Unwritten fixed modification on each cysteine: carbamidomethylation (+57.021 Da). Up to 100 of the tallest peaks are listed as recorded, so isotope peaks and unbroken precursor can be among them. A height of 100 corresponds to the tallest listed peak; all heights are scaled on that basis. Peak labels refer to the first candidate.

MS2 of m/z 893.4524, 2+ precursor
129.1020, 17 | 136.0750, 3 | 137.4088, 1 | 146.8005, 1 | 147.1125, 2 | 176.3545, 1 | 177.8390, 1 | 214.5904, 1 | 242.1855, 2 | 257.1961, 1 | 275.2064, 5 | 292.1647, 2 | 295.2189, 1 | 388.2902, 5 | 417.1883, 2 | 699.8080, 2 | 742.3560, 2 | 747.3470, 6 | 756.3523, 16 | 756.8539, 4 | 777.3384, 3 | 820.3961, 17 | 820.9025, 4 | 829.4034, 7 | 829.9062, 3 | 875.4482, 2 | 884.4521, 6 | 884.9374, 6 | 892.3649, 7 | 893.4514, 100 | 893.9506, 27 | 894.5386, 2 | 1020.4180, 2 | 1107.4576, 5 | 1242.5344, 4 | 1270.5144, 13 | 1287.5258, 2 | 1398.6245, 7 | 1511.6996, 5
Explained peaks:
mz,ion
147.11,y1
275.21,y2
388.29,y3
417.19,b3
777.34,b6
1020.42,b8
1107.46,b9
1270.51,b10
1398.62,b11
699.81,b11²⁺
1511.70,b12
756.35,b12²⁺
820.40,b13²⁺
129.10,y1-H2O
257.20,y2-H2O
747.35,b12-H2O²⁺
1242.53,a10
884.45,parent-H2O²⁺
884.94,parent-NH3²⁺
893.45,parent²⁺
242.19,internal KL
292.16,internal YK
136.08,Y immonium
756.85,b12²⁺ 13C
820.90,b13²⁺ 13C
893.95,parent²⁺ 13C
Match: RMESLCDQSYKLKK (confidence 99%)
Mods: only the fixed ones
Chemical formula: C75H128N22O24S2
Theoretical neutral mass: 1784.8913 Da
Mass error: -0.6 ppm
Share of listed intensity explained: 89%
Bonds covered: 8 of 13
Neutral mass: 1784.890 Da
Stretches of unproven order: R1-E3, S4-C6, D7-Q8

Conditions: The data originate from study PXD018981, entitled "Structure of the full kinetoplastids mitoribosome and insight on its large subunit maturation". The study's record names Leishmania tarentolae and Trypanosoma cruzi cruzi. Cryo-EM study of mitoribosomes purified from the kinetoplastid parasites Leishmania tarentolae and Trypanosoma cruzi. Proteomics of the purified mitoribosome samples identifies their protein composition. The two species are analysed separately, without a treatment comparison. These spectra were measured on Q Exactive.